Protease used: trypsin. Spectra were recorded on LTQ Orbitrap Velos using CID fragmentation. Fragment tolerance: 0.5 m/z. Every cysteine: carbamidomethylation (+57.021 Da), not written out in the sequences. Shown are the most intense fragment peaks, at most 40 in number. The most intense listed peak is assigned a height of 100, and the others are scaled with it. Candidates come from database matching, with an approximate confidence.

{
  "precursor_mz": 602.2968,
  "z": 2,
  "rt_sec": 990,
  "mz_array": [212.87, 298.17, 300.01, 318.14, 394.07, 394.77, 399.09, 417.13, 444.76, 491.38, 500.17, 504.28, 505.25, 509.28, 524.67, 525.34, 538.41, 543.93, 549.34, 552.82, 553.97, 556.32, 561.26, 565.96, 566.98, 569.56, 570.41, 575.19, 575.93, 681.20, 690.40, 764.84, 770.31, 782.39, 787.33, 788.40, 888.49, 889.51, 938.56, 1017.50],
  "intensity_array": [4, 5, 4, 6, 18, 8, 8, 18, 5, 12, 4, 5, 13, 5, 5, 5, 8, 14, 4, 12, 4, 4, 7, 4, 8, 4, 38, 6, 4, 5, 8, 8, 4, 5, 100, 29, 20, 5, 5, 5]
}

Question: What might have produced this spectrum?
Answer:
1) VSETPGQTEQK - 99%

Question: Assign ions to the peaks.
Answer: 298.17 = b3-H2O, 394.07 = y7^2, 399.09 = b4-H2O, 417.13 = b4, 444.76 = y8^2, 505.25 = y4, 509.28 = y9^2, 543.93 = y10-H2O^2, 552.82 = y10^2, 681.20 = b7-H2O, 690.40 = y6, 770.31 = y7-NH3, 782.39 = b8-H2O, 787.33 = y7, 788.40 = y7 iso1, 888.49 = y8, 889.51 = y8 iso1, 1017.50 = y9

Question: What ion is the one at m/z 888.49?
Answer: m/z: 888.49 | Ion: y8 | Description: the last 8 residues (TPGQTEQK), charge 1+